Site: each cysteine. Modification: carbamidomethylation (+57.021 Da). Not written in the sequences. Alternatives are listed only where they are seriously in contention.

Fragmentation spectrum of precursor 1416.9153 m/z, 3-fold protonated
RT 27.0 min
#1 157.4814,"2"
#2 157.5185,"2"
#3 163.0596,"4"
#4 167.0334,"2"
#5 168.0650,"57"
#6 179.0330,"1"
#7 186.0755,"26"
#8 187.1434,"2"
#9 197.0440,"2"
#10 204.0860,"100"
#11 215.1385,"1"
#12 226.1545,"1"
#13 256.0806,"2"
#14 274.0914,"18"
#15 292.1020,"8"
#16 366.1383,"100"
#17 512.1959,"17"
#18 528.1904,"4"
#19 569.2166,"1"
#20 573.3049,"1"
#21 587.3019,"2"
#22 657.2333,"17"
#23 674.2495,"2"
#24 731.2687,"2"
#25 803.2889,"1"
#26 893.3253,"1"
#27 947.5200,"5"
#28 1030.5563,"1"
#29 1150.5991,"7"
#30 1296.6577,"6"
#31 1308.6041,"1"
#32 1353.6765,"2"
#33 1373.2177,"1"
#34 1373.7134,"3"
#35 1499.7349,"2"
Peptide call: unassigned
Precursor neutral mass: 4247.724 Da

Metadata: The enzyme used for digestion was trypsin. Fragmentation used: HCD.